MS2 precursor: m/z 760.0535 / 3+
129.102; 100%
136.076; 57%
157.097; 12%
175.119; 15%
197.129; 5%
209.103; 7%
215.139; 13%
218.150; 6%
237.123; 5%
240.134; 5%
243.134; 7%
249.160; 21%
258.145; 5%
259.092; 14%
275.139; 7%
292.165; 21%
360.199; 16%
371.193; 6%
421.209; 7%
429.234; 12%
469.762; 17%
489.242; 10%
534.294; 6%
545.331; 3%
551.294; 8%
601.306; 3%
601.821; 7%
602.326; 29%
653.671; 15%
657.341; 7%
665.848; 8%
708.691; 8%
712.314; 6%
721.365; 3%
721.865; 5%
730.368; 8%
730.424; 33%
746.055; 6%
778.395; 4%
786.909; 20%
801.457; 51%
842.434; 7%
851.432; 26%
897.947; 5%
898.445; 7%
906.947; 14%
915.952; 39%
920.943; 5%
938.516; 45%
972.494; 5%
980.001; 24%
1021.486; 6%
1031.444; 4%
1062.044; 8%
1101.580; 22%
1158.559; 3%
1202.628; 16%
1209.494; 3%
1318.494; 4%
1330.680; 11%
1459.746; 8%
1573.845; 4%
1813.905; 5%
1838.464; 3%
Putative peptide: (carb)-LYKEELEQTYHAKLENAR - 99%
Modified residues: carbamylation on the N-terminus | Calculated monoisotopic mass: 2277.1390 Da | Explained intensity: 81% | Backbone bonds with an ion: 16 of 17 | Protein match: Lamin-B1 (LMNB1, P20700) | Location: 259-276 | Order not fixed by the main ion series: N16-A17
Explained peaks:
y1	175.12
y3	360.20
y4	489.24
y5	602.33
y6	730.42
y7	801.46
y8	938.52
y8++	469.76
y9	1101.58
y9++	551.29
y10	1202.63
y10++	601.82
y11	1330.68
y11++	665.85
y12++	730.37
y13++	786.91
y14++	851.43
y15++	915.95
y16++	980.00
y16+++	653.67
b1	157.10
y12-H2O++	721.37
y13-NH3++	778.40
y14-H2O++	842.43
y15-H2O++	906.95
a1	129.10
a2	292.17
int HA	209.10
int EL-CO	215.14
int KE-H2O	240.13
int EL	243.13
int KE	258.15
int EE	259.09
int LEQ	371.19
int YKE	421.21
immonium Y	136.08
y12-H2O++ iso1	721.87

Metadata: Sample: Homo sapiens. The sample: clinical group: histologically normal; time: fetal; material: ovary; extract: basic reversed-phase peptide fractionation; method: basic reversed-phase fractionation, LTQ Orbitrap Elite; fraction: 05. Enzyme used for proteolysis: trypsin. Fragmentation was carried out by HCD.